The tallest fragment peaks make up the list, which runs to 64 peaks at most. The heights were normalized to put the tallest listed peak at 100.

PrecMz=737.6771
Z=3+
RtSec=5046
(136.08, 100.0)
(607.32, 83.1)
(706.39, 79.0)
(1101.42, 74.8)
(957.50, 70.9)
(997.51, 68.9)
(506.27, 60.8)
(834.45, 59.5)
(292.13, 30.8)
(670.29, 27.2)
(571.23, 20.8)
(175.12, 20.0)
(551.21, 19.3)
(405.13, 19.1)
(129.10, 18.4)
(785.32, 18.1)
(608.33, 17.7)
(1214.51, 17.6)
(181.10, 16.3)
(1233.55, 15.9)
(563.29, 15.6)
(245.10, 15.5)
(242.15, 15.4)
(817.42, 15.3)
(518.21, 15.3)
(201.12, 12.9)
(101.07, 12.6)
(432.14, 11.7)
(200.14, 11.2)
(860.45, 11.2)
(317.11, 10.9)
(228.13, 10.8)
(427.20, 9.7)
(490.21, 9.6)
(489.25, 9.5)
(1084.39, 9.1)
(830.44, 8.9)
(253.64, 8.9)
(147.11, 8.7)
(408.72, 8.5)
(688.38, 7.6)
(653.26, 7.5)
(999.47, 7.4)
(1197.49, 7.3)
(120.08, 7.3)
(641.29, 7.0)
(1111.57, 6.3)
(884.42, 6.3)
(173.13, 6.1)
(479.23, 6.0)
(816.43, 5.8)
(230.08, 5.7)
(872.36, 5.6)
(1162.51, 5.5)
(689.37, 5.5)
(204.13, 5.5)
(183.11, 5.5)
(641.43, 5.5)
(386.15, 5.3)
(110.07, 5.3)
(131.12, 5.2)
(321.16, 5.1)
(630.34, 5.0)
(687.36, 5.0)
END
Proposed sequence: C[Propionamide]PNGQVDSNDIYQVTPAYR
Probability correct: 70%
Peak annotations: 101.07 (imm(Q)), 136.08 (imm(Y)), 173.13 (int(VT-CO)), 175.12 (y1), 183.11 (int(VT-H2O)), 200.14 (int(QV-CO)), 201.12 (int(VT)), 228.13 (int(QV)), 230.08 (int(ND)), 253.64 (y4 2+), 292.13 (int(YQ)), 317.11 (int(DSN)), 321.16 (y2-NH3), 386.15 (b3), 408.72 (y7-H2O 2+), 432.14 (int(DSND)), 489.25 (y4-NH3), 506.27 (y4), 571.23 (b5), 607.32 (y5), 653.26 (b6-NH3), 670.29 (b6), 688.38 (y6-H2O), 689.37 (y6-NH3), 706.39 (y6), 785.32 (b7), 816.43 (y7-H2O), 817.42 (y7-NH3), 834.45 (y7), 872.36 (b8), 997.51 (y8), 1084.39 (b10-NH3), 1101.42 (b10), 1197.49 (b11-NH3), 1214.51 (b11)

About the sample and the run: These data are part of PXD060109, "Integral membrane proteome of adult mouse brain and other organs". Organism(s): Mus musculus. Recorded for this sample: genotype: wild type; material: bladder; extract: integral membrane fraction (carbonate-extracted); time: adult. Proteolysis: trypsin.